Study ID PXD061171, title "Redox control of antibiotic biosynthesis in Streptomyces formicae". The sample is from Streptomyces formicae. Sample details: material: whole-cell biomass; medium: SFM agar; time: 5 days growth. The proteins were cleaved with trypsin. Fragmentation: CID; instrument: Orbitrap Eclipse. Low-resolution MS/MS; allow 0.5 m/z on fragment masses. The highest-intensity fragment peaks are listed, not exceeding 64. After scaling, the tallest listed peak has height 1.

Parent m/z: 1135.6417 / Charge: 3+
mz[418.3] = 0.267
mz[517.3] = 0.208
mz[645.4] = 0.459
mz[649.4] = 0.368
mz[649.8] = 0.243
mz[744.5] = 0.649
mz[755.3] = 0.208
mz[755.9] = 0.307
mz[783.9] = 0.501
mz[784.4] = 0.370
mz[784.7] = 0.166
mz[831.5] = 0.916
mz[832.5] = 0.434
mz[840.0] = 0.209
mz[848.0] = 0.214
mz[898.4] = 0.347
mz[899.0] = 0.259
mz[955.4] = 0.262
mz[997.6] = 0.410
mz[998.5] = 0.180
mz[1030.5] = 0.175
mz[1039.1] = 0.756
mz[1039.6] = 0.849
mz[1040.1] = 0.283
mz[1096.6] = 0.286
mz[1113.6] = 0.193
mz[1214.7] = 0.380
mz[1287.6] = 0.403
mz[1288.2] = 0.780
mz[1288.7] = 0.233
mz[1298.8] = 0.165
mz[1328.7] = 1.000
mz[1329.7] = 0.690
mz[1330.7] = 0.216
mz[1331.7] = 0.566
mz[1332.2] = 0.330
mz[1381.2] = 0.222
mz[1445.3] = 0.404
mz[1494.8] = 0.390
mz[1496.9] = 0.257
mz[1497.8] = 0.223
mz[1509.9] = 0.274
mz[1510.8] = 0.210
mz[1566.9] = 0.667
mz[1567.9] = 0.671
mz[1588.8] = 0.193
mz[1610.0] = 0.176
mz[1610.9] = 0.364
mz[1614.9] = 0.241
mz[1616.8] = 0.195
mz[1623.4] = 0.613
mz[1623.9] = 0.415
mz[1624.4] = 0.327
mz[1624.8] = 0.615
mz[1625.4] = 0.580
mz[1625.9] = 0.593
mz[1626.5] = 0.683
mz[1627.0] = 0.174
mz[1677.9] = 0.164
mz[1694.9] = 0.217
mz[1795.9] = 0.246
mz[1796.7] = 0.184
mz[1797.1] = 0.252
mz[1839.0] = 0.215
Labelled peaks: 997.6 is y4, 649.4 is y6^2+, 1509.9 is y8, 755.3 is y8^2+, 1566.9 is y9, 783.9 is y9^2+, 1694.9 is y10, 848.0 is y10^2+, 1795.9 is y11, 898.4 is y11^2+, 955.4 is y12^2+, 1039.1 is y14^2+, 1287.6 is y19^2+, 1381.2 is y21^2+, 418.3 is b1, 517.3 is b2, 645.4 is b3, 744.5 is b4, 831.5 is b5, 1113.6 is b8, 1214.7 is b9, 1328.7 is b10, 1496.9 is b12, 1610.0 is b13, 1839.0 is b15, 1677.9 is y10-17, 1030.5 is y14-17^2+ or y14-18^2+, 1096.6 is y15^2+ or b8-17, 832.5 is b5 isotope, 998.5 is y4 isotope, 1329.7 is b10 isotope, 1497.8 is b12 isotope, 1510.8 is y8 isotope, 1567.9 is y9 isotope
Putative peptide: (+304.21)-LVQVSPANTNPALTQGPDWNGGK(+304.21)K(+304.21)
Chance of being right: 0.99
PTMs: a TMTpro tag on the N-terminus, a TMTpro tag on K23 and a TMTpro tag on K24; Formula: C133[13C]21H249N35[15N]6O44; Monoisotopic mass: 3403.9034 Da; Backbone bonds with an ion: 15 of 23; Protein: Branched-chain amino acid ABC transporter, amino acid-binding protein (KY5_1964, A0A291Q5U5); Residues: 133-156